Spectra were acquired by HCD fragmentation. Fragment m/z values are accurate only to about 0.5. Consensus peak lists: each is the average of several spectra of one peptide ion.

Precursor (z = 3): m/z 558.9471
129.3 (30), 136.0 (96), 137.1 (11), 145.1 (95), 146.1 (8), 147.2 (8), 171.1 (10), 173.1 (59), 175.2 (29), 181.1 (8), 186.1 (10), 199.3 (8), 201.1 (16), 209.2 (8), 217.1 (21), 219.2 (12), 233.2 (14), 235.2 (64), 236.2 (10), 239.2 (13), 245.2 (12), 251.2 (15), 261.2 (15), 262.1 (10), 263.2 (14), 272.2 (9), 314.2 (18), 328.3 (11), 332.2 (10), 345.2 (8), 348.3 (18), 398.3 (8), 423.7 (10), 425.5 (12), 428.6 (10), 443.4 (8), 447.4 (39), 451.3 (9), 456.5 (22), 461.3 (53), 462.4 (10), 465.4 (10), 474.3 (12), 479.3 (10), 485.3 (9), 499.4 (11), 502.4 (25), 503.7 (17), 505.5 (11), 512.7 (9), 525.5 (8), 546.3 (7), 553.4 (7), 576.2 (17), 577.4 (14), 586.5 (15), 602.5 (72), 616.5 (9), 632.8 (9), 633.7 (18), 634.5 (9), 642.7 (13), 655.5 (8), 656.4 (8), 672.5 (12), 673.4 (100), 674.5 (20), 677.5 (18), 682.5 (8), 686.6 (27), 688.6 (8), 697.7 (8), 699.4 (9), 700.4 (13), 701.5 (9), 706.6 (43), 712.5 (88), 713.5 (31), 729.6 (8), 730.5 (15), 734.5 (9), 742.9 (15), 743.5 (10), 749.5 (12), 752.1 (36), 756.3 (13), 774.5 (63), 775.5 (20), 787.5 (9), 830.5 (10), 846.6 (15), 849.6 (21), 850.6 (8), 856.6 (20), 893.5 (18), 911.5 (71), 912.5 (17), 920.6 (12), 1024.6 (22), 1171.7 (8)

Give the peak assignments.
175.2 [y1] | 461.3 [y4] | 576.2 [y5] | 673.4 [y6] | 774.5 [y7] | 911.5 [y8] | 456.5 [y8++] | 1024.6 [y9] | 1171.7 [y10] | 586.5 [y10++] | 686.6 [y12++] | 752.1 [y13++] | 787.5 [y14++] | 173.1 [b2] | 451.3 [b8++] | 272.2 [y2-NH3] | 655.5 [y6-H2O] | 447.4 [y8-H2O++] | 145.1 [a2] | 553.4 [p-H2O+++] | 462.4 [y4 13C] | 674.5 [y6 13C] | 775.5 [y7 13C] | 912.5 [y8 13C]

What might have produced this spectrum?
* TAMSLFLHTPDATNR (prob. 0.99)

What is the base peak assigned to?
The peak at m/z 673.4 is the ion y6, which here means the last 6 residues (PDATNR), charge 1+.

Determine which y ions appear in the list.
y1, y4, y5, y6, y7, y8, y9, y10, y12, y13 and y14.